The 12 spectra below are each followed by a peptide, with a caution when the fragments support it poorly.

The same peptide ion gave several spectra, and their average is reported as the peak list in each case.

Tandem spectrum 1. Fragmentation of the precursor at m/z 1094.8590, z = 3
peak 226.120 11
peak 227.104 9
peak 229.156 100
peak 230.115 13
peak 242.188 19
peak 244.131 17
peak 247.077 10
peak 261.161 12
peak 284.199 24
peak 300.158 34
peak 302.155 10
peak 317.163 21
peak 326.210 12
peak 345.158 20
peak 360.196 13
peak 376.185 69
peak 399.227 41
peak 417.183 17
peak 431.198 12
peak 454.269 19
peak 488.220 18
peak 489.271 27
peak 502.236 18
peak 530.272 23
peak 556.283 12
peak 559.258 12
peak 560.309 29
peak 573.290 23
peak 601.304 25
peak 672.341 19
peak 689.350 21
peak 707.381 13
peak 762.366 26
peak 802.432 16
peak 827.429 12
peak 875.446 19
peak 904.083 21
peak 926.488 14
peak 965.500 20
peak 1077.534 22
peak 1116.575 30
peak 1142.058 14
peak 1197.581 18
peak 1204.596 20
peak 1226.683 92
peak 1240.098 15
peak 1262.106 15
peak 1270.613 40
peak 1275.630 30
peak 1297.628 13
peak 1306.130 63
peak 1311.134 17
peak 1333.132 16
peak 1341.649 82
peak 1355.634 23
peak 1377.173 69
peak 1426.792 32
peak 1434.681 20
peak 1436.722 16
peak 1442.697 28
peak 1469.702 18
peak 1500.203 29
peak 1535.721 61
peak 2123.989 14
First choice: VLADMAAAEQELEQAFERWEYLEALKN[+0.9840]GG (high)
Peak annotations: y4 (376.185) | y5 +L (489.271) | y6 +A (560.309) | y7 +E (689.350) | y8 +L (802.432) | y9 +Y (965.500) | y12 +RWE (1436.722) | y18++ (1077.534) | y19++ +E (1142.058) | y21++ +EQ (1270.613) | y22++ +A (1306.130) | y23++ +A (1341.649) | y24++ +A (1377.173) | y25++ +M (1442.697) | y26++ +D (1500.203) | y27++ +A (1535.721) | b3 +VLA (284.199) | b4 +D (399.227) | b5 +M (530.272) | b6 +A (601.304) | b7 +A (672.341) | b22++ (1297.628) | y20-NH3++ (1197.581) | y21-NH3++ (1262.106) | y23-NH3++ (1333.132) | int. LK (242.188) | int. KN[+0.9840] (244.131) | int. DM (247.077) | int. LAD (300.158) | int. MAAA (345.158) | int. LADM (431.198)

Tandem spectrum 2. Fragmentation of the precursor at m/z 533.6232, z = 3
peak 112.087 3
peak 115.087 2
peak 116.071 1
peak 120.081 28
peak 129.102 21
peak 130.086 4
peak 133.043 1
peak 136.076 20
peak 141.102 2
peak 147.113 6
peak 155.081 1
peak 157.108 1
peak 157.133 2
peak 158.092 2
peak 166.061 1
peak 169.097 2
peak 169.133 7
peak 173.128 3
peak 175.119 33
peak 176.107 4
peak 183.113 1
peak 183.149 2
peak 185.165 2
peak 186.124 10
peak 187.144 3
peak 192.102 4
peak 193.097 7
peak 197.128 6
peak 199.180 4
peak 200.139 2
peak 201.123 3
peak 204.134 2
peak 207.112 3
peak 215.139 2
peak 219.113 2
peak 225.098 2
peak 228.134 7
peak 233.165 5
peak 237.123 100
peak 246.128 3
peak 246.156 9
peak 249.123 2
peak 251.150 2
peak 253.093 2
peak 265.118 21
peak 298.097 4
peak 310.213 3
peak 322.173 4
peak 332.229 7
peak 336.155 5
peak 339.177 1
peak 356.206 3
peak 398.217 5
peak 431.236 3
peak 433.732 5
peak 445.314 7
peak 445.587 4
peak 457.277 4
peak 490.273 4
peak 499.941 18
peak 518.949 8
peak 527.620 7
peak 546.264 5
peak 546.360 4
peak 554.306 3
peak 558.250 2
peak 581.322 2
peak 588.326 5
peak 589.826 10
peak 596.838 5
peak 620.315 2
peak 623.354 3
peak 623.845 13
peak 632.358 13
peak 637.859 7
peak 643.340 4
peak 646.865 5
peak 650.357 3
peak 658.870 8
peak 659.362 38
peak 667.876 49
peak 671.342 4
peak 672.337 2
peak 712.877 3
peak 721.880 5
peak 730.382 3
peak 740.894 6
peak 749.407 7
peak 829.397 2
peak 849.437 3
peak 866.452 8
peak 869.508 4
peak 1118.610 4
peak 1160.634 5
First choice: TYAAGRIPGSFFRR (high)
Peak annotations: y1 +R (175.119) | y7++ (433.732) | y8++ +I (490.273) | y10++ +GR (596.838) | y11++ +A (632.358) | y12++ +A (667.876) | y12+++ (445.587) | y13++ +Y (749.407) | y13+++ (499.941) | b2 +TY (265.118) | b3 +A (336.155) | b6 +AGR (620.315) | b13++ (712.877) | y1-H2O (157.108) | y1-NH3 (158.092) | y7-NH3 (849.437) | y10-NH3++ (588.326) | y11-H2O++ (623.354) | y11-NH3++ (623.845) | y12-H2O++ (658.870) | y12-NH3++ (659.362) | y13-NH3++ (740.894) | a2 (237.123) | precursor-H2O+++ (527.620) | int. PG (155.081) | int. AAGR (356.206) | imm R-NH3 (112.087) | imm F (120.081) | imm Y (136.076)

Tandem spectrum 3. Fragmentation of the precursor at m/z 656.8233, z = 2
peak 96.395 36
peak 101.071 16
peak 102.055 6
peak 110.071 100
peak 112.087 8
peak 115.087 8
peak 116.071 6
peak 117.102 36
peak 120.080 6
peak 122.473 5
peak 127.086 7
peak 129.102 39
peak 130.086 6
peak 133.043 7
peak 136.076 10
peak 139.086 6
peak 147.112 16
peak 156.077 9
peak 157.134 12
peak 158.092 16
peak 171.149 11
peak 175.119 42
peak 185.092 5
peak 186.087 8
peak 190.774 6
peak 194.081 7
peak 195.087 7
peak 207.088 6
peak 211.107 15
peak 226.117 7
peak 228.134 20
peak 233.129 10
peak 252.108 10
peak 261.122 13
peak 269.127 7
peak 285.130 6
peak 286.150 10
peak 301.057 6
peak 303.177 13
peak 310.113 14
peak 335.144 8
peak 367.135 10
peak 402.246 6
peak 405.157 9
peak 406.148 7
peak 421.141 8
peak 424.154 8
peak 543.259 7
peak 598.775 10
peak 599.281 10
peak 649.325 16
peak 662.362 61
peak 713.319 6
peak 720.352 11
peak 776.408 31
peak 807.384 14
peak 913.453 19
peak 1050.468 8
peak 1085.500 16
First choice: VQGN[+0.9840]HNPYVQR (high)
Peak annotations: y1 +R (175.119) | y2 +Q (303.177) | y3 +V (402.246) | y5 +PY (662.362) | y6 +N (776.408) | y9++ +GN[+0.9840]H (543.259) | b2 +VQ (228.134) | b5++ +GN[+0.9840]H (269.127) | y1-NH3 (158.092) | y2-NH3 (286.150) | y10-NH3++ (598.775) | b2-NH3 (211.107) | int. QG (186.087) | int. PY-CO (233.129) | int. HN (252.108) | int. PY (261.122) | int. GN[+0.9840]H (310.113) | int. N[+0.9840]HN (367.135) | int. GN[+0.9840]HN (424.154) | imm Q (101.071) | imm H (110.071) | imm R-NH3 (112.087) | imm Y (136.076) | y10-NH3++ 13C (599.281)

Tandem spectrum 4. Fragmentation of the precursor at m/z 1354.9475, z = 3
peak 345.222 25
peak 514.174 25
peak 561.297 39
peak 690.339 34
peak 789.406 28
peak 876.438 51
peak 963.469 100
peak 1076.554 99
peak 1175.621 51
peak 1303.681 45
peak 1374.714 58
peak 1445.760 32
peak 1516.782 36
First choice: VMEEAPDADDLMLAENTADEDAAEAAAQVLSSVESEIGR (fairly high)
Peak annotations: y3 +IGR (345.222) | y5 +SE (561.297) | y6 +E (690.339) | y7 +V (789.406) | y8 +S (876.438) | y9 +S (963.469) | y10 +L (1076.554) | y11 +V (1175.621) | y12 +Q (1303.681) | y13 +A (1374.714) | y14 +A (1445.760) | y15 +A (1516.782) | int. PDADD (514.174)

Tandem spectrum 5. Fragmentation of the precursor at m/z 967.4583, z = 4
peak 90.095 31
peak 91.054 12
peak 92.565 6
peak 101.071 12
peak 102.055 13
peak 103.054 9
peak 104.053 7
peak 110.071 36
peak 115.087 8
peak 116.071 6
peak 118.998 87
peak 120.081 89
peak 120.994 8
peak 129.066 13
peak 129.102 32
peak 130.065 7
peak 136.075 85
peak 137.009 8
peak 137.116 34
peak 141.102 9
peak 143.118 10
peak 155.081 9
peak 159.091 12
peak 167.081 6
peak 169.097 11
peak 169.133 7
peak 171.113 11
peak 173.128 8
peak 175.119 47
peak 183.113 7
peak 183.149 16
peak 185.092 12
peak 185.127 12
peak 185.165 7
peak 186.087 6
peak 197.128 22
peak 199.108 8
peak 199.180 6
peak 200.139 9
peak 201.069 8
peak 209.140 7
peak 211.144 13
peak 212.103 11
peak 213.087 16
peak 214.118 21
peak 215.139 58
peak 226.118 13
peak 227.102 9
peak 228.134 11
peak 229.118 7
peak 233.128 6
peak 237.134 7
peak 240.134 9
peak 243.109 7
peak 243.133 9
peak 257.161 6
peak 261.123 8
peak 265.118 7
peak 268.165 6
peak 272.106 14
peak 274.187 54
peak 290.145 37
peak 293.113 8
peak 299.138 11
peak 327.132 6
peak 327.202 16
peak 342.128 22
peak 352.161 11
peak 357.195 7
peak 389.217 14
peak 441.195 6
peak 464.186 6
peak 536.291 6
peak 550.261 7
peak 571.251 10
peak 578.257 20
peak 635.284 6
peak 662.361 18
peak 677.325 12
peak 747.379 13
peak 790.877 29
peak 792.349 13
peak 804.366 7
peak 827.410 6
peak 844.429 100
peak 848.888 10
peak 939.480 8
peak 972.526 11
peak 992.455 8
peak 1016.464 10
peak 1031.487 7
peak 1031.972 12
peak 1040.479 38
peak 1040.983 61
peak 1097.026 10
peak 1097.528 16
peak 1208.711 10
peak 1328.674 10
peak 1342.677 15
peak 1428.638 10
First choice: VNLIGEHTDYNDGFVLPCAIDYQTVISC[+57.0215]APRDDR (low)
Peak annotations: y1 +R (175.119) | y2 +D (290.145) | y13++ (790.877) | y18++ (1040.479) | y19++ +L (1097.026) | b2 +VN (214.118) | b3 +L (327.202) | b13 (1428.638) | y18-NH3++ (1031.972) | int. PCA (272.106) | imm Q (101.071) | imm E (102.055) | imm H (110.071) | imm F (120.081) | imm Y (136.075) | y18++ 13C (1040.983) | y19++ 13C (1097.528)

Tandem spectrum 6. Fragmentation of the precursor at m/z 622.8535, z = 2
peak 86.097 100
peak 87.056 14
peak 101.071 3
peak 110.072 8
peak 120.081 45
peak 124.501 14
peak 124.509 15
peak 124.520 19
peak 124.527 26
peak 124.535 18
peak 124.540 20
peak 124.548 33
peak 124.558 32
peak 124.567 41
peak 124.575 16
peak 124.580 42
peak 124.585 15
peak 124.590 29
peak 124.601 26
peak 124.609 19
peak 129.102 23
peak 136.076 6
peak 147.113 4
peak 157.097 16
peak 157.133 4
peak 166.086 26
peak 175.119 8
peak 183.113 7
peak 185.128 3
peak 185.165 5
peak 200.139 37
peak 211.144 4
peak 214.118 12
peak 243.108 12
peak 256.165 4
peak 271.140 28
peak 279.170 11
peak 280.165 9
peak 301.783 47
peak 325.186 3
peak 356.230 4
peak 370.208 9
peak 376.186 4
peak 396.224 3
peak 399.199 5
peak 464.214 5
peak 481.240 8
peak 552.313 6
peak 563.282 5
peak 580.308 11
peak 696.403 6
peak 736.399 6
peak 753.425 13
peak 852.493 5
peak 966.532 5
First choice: VGVNQVVGVNLF (high)
Peak annotations: y1 +F (166.086) | y2 +L (279.170) | b2 +VG (157.097) | b3 +V (256.165) | b4 +N (370.208) | b7 +QVV (696.403) | b8 +G (753.425) | b9 +V (852.493) | b10 +N (966.532) | y3-NH3 (376.186) | b5-NH3 (481.240) | b6-NH3 (580.308) | b8-NH3 (736.399) | a2 (129.102) | int. GVN (271.140) | int. GVNQ (399.199) | imm L/I (86.097) | imm N (87.056) | imm Q (101.071) | imm F (120.081)

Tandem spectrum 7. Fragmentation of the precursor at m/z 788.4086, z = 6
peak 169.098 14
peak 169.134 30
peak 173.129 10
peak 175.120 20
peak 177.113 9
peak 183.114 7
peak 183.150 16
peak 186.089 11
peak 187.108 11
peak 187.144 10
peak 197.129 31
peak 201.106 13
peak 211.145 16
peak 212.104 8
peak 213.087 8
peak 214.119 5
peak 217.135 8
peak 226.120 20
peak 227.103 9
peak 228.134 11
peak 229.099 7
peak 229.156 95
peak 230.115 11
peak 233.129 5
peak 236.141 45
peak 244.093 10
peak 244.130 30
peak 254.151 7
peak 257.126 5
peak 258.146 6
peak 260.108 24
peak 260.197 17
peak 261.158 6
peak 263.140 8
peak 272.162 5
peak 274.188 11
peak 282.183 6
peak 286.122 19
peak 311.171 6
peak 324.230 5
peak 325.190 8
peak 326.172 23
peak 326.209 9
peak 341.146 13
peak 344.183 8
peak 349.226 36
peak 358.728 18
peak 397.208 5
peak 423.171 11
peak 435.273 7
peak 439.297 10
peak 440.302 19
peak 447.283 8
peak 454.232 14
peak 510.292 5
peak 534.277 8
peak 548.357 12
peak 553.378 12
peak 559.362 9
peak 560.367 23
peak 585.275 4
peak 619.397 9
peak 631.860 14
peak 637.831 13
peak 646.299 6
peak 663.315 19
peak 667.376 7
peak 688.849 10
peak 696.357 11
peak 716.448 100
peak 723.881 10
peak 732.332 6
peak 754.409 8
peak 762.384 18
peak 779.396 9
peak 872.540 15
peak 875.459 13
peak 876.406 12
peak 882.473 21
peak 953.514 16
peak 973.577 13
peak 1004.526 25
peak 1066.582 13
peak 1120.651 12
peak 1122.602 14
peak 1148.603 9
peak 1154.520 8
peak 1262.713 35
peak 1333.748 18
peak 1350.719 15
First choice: VSFSYDGNTVTLPVEIAEGLTAGQVGLPMGMSGIAPVLAGAHLEDLK (low)
Peak annotations: y2 +LK (260.197) | y6 (754.409) | y8 +GA (882.473) | y9 +A (953.514) | y10 +L (1066.582) | y12 +PV (1262.713) | y12++ (631.860) | y13 +A (1333.748) | y13++ (667.376) | b2 +VS (187.108) | b2-H2O (169.098)

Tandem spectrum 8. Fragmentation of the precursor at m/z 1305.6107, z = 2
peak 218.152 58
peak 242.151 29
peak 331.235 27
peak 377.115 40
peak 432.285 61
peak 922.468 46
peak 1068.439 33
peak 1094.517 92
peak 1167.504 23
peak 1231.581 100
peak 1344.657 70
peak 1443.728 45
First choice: VAATC[+57.0215]DYSAEVVLHGDNFNDTIAK (fairly high)
Peak annotations: y2 +AK (218.152) | y3 +I (331.235) | y4 +T (432.285) | y8 (922.468) | y10 +GD (1094.517) | y11 +H (1231.581) | y12 +L (1344.657) | y13 +V (1443.728) | b3 +VAA (242.151) | b10 (1068.439) | b11 +V (1167.504) | int. TC[+57.0215]D (377.115)

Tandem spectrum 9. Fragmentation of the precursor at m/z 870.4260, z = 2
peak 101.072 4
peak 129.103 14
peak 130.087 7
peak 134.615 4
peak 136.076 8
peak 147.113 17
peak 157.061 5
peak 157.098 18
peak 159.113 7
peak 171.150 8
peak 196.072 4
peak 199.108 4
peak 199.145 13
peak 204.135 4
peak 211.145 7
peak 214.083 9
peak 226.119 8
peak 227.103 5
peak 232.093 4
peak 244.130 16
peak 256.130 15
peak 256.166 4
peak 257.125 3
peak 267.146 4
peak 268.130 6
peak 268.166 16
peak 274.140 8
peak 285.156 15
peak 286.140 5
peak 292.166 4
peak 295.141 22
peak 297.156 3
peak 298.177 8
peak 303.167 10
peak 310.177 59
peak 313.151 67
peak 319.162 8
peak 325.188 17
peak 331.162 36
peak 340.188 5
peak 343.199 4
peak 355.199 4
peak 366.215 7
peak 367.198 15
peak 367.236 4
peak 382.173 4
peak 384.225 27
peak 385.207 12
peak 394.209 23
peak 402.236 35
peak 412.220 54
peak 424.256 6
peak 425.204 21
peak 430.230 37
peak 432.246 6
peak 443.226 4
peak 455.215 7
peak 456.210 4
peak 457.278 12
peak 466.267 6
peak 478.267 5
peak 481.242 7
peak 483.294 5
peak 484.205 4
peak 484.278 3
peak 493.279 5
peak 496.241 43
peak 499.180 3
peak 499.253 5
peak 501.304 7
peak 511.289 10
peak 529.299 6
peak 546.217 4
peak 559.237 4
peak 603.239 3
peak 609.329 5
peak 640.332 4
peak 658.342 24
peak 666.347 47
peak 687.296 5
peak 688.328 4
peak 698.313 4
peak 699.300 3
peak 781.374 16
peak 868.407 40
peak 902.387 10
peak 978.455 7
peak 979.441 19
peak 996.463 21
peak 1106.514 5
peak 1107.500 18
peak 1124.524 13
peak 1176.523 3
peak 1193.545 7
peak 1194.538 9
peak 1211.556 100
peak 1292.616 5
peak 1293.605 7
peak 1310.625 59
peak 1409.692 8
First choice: VGSSVVSQQSDGIADYK (high)
Peak annotations: y1 +K (147.113) | y2 +Y (310.177) | y3 +D (425.204) | y4 +A (496.241) | y5 +I (609.329) | y6 +G (666.347) | y7 +D (781.374) | y8 +S (868.407) | y9 +Q (996.463) | y10 +Q (1124.524) | y11 +S (1211.556) | y12 +V (1310.625) | y13 +V (1409.692) | b2 +VG (157.098) | b3 +S (244.130) | b4 +S (331.162) | b5 +V (430.230) | b6 +V (529.299) | y1-NH3 (130.087) | y2-H2O (292.166) | y9-H2O (978.455) | y9-NH3 (979.441) | y10-H2O (1106.514) | y10-NH3 (1107.500) | y11-H2O (1193.545) | y11-NH3 (1194.538) | y12-H2O (1292.616) | y12-NH3 (1293.605) | b3-H2O (226.119) | b4-H2O (313.151) | b5-H2O (412.220) | b6-H2O (511.289) | a2 (129.103) | a4 (303.167) | a5 (402.236) | a6 (501.304) | int. VV-CO (171.150) | int. VV (199.145) | int. GSS-H2O (214.083) | int. GSS (232.093) | int. SSV-H2O (256.130) | int. QQ (257.125) | int. SSV (274.140) | int. DGI (286.140) | int. VSQQ (443.226) | imm Q (101.072) | imm Y (136.076)

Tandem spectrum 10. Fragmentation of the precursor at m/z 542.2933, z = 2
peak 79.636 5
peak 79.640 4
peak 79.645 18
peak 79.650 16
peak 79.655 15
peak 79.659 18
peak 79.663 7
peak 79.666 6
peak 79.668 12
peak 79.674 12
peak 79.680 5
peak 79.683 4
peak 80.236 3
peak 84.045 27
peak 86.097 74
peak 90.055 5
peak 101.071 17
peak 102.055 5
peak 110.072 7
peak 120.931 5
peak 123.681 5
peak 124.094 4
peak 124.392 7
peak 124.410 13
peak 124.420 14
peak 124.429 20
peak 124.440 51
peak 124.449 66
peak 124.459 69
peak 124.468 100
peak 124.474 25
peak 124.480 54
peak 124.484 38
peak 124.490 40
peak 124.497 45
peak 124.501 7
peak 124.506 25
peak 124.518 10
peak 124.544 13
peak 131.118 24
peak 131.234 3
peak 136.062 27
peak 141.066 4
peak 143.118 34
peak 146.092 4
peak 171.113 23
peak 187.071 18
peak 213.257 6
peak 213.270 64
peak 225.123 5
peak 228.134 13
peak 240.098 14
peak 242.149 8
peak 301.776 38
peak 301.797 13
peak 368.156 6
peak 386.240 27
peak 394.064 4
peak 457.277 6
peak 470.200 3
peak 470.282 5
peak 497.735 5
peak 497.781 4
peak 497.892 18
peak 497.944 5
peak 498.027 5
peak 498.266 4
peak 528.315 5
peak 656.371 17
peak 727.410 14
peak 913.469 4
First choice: VAGEAGAAAPAAK (fairly high)
Peak annotations: y4 (386.240) | y5 +A (457.277) | y6 +A (528.315) | y8 +GA (656.371) | y9 +A (727.410) | y11 +GE (913.469) | b2 +VA (171.113) | b3 +G (228.134) | a2 (143.118) | imm E-H2O (84.045) | imm E (102.055)

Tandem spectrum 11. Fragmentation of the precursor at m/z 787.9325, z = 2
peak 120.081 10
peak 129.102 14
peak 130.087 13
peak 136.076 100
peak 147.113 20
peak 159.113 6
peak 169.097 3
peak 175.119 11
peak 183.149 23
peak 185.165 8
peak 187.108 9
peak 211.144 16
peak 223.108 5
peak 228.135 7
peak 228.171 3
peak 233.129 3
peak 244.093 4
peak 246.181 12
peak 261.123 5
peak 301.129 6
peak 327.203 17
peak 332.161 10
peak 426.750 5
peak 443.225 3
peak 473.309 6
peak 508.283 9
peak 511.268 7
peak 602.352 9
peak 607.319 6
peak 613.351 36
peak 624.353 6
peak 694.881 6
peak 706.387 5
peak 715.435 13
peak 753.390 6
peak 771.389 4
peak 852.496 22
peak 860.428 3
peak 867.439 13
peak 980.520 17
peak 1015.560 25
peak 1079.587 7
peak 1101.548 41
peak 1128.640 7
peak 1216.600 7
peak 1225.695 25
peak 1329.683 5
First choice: VSYPIYHIENIVK (high)
Peak annotations: y1 +K (147.113) | y2 +V (246.181) | y4 +NI (473.309) | y5 +E (602.352) | y6 +I (715.435) | y7 +H (852.496) | y7++ (426.750) | y8 +Y (1015.560) | y8++ (508.283) | y9 +I (1128.640) | y10 +P (1225.695) | y10++ (613.351) | y11++ +Y (694.881) | b2 +VS (187.108) | b7 (860.428) | b10 +IEN (1216.600) | b11 +I (1329.683) | y1-H2O (129.102) | y1-NH3 (130.087) | y2-H2O (228.171) | b2-H2O (169.097) | b3-H2O (332.161) | a2 (159.113) | int. PI-CO (183.149) | int. PI (211.144) | int. NI (228.135) | int. YP-CO (233.129) | int. EN (244.093) | int. YP (261.123) | int. YH (301.129) | int. NIV (327.203) | int. PIYH (511.268) | int. PIYHI (624.353) | int. PIYHIE (753.390) | imm Y (136.076)

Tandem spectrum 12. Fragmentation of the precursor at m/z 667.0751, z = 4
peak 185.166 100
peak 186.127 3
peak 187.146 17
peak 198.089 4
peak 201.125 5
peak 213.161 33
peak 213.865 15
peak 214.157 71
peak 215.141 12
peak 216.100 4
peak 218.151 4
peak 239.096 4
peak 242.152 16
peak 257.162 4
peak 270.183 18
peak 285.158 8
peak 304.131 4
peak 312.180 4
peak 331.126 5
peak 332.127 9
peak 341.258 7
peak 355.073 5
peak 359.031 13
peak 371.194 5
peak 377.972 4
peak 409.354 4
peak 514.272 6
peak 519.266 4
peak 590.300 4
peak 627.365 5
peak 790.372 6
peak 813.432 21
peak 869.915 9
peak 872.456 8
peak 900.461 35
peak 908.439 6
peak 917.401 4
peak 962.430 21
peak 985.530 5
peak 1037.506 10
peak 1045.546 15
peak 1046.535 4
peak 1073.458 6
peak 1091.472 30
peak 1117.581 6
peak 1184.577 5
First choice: VIGVQSEN[+0.9840]VHGMAASFHSGEITTHR (fairly high)
Peak annotations: y2 +HR (312.180) | y4 +TT (514.272) | y5 +I (627.365) | y7 +GE (813.432) | y8 +S (900.461) | y9 +H (1037.506) | y9++ (519.266) | y10 +F (1184.577) | y16++ (869.915) | b2 +VI (213.161) | b3 +G (270.183) | b10-H2O (1046.535) | a2 (185.166) | int. IT-CO (187.146) | int. QS-H2O (198.089) | int. IT (215.141) | int. QS (216.100) | int. GVQ (285.158)

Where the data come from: Origin (species): Escherichia coli. Acquired with HCD fragmentation.